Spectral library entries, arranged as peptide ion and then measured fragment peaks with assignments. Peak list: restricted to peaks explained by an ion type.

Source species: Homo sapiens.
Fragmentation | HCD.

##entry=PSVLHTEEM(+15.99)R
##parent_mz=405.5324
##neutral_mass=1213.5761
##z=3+
Ion m/z|I(rel) %|annotation
559.269|100|y9^2
409.677|71|y6^2
617.290|69|y5-64
681.287|62|y5
527.270|53|y9-64^2
384.200|50|prec-64^3
550.263|48|y9-18^2
267.656|40|b5^2
466.219|38|y7^2
399.530|36|prec-18^3
159.113|33|internal SV-28
580.240|33|y4
377.677|31|y6-64^2
187.108|30|internal SV
754.348|28|y6-64
451.197|26|y3
818.346|26|y6
157.098|26|a2
434.219|22|y7-64^2
516.241|21|y4-64
175.119|21|y1
457.213|20|y7-18^2
400.672|19|y6-18^2
284.161|18|b3
258.156|18|y2-64
251.150|18|internal LH
185.092|18|b2
437.251|16|internal SVLH
867.430|16|y7-64
397.244|14|b4
515.753|13|y8^2
Certainty: 0.99

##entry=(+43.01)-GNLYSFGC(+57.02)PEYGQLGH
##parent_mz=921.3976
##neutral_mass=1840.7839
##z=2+
Ion m/z|I(rel) %|annotation
328.160|100|b3
900.418|54|y8
215.077|47|b2
300.166|44|a3
1117.469|31|y10
1351.570|29|y12
491.223|23|b4
511.261|17|y5
1264.538|15|y11
674.324|13|y6
560.245|13|b5-18
1514.634|11|y13
1060.446|10|y9
213.098|9|y2
326.182|7|y3
578.255|6|b5
707.312|6|b6-18
688.326|5|internal PEYGQL
575.243|5|internal PEYGQ
782.346|3|b7
Certainty: 0.99